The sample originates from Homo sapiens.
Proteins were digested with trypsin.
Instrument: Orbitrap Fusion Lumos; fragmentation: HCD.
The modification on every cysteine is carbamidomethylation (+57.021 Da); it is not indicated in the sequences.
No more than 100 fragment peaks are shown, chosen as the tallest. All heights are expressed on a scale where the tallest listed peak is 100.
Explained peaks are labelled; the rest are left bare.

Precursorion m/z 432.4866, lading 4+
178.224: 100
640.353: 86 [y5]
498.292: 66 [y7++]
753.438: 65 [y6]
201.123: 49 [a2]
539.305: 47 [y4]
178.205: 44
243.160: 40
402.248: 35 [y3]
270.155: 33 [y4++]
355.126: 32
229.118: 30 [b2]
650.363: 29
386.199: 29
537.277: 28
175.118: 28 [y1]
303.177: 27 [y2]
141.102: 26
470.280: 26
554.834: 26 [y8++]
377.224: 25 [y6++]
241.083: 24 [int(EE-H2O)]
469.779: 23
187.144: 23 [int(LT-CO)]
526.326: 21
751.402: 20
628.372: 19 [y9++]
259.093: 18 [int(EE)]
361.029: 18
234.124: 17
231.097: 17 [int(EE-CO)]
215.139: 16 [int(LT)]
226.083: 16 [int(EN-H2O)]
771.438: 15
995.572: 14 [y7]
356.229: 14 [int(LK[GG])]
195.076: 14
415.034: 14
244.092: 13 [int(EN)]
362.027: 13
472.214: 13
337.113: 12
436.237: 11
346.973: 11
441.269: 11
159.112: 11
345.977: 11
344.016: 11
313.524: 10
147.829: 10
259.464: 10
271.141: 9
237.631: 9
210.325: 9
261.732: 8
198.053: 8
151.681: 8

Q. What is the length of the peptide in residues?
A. Residue count: 13.

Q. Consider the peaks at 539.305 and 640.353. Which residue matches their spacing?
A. The separation is 101.048, consistent with threonine (T) at residue mass 101.048.

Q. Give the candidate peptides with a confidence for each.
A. VEENFLK[GG]LTHVQR
Reliability: secure